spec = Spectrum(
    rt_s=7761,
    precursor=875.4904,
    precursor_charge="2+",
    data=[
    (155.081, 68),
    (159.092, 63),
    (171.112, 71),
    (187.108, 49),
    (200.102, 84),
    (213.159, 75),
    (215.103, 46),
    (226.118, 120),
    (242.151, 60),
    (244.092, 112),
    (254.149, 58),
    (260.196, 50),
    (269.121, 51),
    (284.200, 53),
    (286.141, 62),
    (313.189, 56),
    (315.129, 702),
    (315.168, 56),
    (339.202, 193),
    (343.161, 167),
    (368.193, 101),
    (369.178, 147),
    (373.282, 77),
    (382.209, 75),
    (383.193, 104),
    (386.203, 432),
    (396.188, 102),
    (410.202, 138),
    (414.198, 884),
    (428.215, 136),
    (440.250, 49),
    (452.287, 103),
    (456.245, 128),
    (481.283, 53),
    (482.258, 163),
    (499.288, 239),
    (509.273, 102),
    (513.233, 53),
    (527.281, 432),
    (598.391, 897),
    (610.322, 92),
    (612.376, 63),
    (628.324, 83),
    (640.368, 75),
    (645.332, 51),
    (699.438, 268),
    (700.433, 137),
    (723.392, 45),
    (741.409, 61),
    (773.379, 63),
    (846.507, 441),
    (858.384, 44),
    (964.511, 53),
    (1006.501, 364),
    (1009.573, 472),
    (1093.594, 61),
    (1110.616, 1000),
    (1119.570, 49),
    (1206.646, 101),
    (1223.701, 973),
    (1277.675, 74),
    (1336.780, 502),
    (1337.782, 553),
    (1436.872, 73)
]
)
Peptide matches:
  AGADVIITYFTPQLLK	very strong
PTMs: none
Molecular formula: C83H132N18O23
Monoisotopic mass: 1748.9713 Da
Precursor error: -2.9 ppm
Bonds covered: 11 of 15
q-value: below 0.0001
Organism: Cricetulus griseus
Precursor neutral mass: 1748.966 Da
Residues the ladder does not order: A1-A3, P12-Q13, L15-K16
Peaks accounted for: y2 +LK 260.196 | y3 +L 373.282 | y5 +PQ 598.391 | y6 +T 699.438 | y7 +F 846.507 | y8 +Y 1009.573 | y9 +T 1110.616 | y10 +I 1223.701 | y11 +I 1336.780 | b3 +AGA 200.102 | b4 +D 315.129 | b5 +V 414.198 | b6 +I 527.281 | b7 +I 640.368 | b8 +T 741.409 | y9-NH3 1093.594 | b5-H2O 396.188 | b6-H2O 509.273 | a5 386.203 | a6 499.288 | DV-CO internal 187.108 | VI internal 213.159 | DV internal 215.103 | PQ internal 226.118 | QL internal 242.151 | GAD internal 244.092 | ADV internal 286.141 | PQL internal 339.202 | GADV internal 343.161 | TPQL internal 440.250 | PQLL internal 452.287 | TYFT internal 513.233 | y11 M+1 1337.782

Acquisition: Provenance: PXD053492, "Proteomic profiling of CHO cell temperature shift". organism=Cricetulus griseus. Proteins were cut into peptides with trypsin. Instrument: Orbitrap Eclipse (fragmentation by HCD).